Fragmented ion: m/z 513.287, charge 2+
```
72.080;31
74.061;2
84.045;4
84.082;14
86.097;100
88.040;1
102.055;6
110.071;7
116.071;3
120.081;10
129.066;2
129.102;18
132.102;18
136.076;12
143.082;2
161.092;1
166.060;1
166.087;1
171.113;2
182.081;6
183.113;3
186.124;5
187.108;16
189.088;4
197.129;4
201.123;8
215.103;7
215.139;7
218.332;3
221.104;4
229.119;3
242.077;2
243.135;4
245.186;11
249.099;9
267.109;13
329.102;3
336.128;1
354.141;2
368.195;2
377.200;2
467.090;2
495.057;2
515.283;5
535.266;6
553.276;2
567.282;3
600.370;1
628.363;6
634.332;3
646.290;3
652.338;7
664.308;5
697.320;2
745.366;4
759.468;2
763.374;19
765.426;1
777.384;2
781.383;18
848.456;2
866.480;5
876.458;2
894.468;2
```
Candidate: EHSKAVEIL (prob. 99%)
Modified residues: none; Chemical formula: C45H76N12O15; Calculated monoisotopic mass: 1024.5553 Da; Matched intensity: 66%; Bonds covered: 6 of 8; Organism: Homo sapiens; Observed mass: 1024.559 Da
Interpreted peaks:
y1	132.102
y2	245.186
y7	759.468
b2	267.109
b3	354.141
b5	553.276
b6	652.338
b7	781.383
b8	894.468
b2-H2O	249.099
b3-H2O	336.128
b5-H2O	535.266
b6-H2O	634.332
b7-H2O	763.374
b8-H2O	876.458
a1	102.055
internal AV	171.113
internal VE-CO	201.123
internal EI-CO	215.139
internal VE	229.119
internal EI	243.135
Imm-V	72.080
Imm-E-H2O	84.045
Imm-K-NH3	84.082
Imm-L/I	86.097
Imm-H	110.071

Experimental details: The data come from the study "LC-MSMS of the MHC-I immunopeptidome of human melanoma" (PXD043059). Sample from Homo sapiens. Sample details: extract: MHC class I immunoprecipitated peptides. Digestion enzyme: none used. Acquired on orbitrap.